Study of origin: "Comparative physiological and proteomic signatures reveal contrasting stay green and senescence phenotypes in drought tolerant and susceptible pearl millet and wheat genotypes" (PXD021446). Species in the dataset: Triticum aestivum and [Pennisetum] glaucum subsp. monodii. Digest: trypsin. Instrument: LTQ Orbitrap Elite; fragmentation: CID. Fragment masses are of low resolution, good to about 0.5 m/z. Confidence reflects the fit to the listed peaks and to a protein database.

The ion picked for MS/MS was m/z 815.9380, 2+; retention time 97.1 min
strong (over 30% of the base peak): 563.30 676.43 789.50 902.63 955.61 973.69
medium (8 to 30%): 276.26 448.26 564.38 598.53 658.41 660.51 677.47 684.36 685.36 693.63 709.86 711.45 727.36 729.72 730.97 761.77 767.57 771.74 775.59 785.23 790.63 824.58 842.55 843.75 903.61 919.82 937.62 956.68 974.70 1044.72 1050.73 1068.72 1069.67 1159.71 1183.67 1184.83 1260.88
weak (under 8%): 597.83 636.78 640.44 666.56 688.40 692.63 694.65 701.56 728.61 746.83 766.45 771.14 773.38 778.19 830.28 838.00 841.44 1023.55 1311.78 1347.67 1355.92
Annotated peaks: 276.26 (y2), 448.26 (y4), 563.30 (y5), 564.38 (y5 isotope), 640.44 (b7-H2O), 658.41 (b7), 676.43 (y6), 677.47 (y6 isotope), 701.56 (a8), 711.45 (b8-H2O), 730.97 (y14^2+), 789.50 (y7), 790.63 (y7 isotope), 824.58 (b9-H2O), 842.55 (b9), 902.63 (y8), 903.61 (y8 isotope), 937.62 (b10-H2O), 955.61 (b10), 956.68 (b10 isotope), 973.69 (y9), 974.70 (y9 isotope), 1044.72 (y10), 1050.73 (b11-H2O), 1068.72 (b11), 1159.71 (y11), 1183.67 (b12), 1184.83 (b12 isotope), 1347.67 (y13), 1355.92 (b14)
Sequences that fit:
1) GLLSTDAALLLDGDTR [almost certain, 99%]
Elemental formula: C69H119N19O26; Bond coverage: 11 of 15; Residues the ladder does not order: G1-L2, S4-T5, G13-D14, T15-R16